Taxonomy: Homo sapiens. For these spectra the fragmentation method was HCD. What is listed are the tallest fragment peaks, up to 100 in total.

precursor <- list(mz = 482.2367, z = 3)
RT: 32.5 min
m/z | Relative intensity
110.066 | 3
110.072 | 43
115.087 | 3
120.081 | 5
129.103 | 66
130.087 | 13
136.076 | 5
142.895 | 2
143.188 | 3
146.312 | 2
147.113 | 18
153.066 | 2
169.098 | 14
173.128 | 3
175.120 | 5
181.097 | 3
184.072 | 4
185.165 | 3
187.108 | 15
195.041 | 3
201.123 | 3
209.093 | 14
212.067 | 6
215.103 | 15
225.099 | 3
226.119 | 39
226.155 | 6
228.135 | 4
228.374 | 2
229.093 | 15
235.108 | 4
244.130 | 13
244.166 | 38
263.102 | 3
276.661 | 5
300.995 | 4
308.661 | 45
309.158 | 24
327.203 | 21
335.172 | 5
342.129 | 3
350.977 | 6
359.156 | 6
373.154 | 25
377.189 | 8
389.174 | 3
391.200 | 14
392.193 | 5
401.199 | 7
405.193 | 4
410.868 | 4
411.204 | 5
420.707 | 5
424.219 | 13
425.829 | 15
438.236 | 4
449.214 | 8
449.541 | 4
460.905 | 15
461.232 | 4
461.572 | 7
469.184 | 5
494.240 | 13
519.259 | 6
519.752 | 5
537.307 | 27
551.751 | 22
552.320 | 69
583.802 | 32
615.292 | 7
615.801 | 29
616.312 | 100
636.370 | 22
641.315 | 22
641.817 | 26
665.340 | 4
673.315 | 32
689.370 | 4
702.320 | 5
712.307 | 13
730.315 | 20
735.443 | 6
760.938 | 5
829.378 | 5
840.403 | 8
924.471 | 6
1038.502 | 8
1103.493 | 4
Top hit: VDKDFSHPQM[Oxidation]PK
Probability: 99%
Molecular formula: C63H97N17O20S
Calculated mass: 1443.6816 Da
Mass error: +4.6 ppm
Order taken from the database: none
Interpreted peaks: 147.113 y1, 244.166 y2, 391.200 y3, 519.259 y4, 616.312 y5, 308.661 y5^2, 377.189 y6^2, 840.403 y7, 420.707 y7^2, 494.240 y8^2, 551.751 y9^2, 615.801 y10^2, 410.868 y10^3, 673.315 y11^2, 449.214 y11^3, 215.103 b2, 829.378 b7, 129.103 y1-18, 130.087 y1-17, 226.155 y2-18, 327.203 y3-64, 276.661 y5-64^2, 689.370 y6-64, 1038.502 y9-64, 519.752 y9-64^2, 583.802 y10-64^2, 641.315 y11-64^2, 187.108 a2, 460.905 precursor-64^3, 359.156 DKD internal, 373.154 PQM[Oxidation] internal, 110.072 imm. H, 120.081 imm. F, 411.204 y10^3 iso1, 641.817 y11-64^2 iso1